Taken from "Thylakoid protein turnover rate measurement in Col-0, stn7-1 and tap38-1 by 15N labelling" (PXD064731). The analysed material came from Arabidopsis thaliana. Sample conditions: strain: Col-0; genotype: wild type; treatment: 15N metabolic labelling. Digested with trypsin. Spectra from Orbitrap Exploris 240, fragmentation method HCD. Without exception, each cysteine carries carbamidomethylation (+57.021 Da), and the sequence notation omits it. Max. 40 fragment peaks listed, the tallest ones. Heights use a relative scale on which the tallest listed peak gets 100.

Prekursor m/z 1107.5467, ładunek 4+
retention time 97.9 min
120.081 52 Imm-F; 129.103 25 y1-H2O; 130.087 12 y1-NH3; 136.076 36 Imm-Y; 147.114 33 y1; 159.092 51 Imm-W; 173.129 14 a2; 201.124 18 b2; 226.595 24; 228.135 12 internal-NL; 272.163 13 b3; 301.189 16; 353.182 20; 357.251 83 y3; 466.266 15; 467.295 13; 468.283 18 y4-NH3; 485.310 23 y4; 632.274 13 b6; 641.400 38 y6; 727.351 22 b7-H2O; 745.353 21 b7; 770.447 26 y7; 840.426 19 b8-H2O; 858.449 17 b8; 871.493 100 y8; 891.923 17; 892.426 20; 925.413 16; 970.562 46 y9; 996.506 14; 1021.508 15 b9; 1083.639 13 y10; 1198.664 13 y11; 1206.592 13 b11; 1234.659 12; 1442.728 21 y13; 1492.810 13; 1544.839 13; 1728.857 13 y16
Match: SLAACELLYNAGYENLFWVQGGLESAQDEDLVTEGVQPLK, 0.90
PTMs: only the fixed ones
Elemental formula: C197H300N48O66S
Calculated mass: 4426.1315 Da
Precursor error: +5.9 ppm
Matched intensity: 80%
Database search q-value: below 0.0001
Order taken from the database: S1-L2, A4-E6, N10-A11, G12-E24, S25-Q27, D28-E29, G35-V36, P38-L39